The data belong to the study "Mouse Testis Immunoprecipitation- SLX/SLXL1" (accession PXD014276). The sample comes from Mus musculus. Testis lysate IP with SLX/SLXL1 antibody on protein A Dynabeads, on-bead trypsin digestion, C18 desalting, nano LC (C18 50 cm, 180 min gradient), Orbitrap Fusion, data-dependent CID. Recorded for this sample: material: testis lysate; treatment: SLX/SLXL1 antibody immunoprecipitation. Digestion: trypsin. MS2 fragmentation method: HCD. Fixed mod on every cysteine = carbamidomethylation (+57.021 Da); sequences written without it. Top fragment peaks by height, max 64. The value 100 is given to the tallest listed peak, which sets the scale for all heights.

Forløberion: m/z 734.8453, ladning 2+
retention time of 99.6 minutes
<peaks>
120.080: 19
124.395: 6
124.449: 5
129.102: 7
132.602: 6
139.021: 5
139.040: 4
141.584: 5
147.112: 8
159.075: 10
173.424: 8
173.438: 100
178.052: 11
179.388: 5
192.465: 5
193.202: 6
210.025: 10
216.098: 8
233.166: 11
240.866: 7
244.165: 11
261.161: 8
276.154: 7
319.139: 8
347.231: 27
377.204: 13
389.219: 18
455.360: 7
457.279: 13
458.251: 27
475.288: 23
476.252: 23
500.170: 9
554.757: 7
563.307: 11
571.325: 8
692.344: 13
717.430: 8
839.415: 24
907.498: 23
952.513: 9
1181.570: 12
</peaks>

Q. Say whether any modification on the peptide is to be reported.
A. No, none to report.

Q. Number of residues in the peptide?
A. The peptide has 13 residues.

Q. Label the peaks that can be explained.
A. imm. F (120.080), y1-H2O (129.102), y1 (147.112), b2 (159.075), y2 (276.154), y3 (377.204), b5-NH3 (500.170), y5 (563.307), y6 (692.344), y7 (839.415), y8 (952.513), y10 (1181.570)

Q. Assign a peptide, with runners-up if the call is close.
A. TGEDNLFESVTEK (confidence 0.99)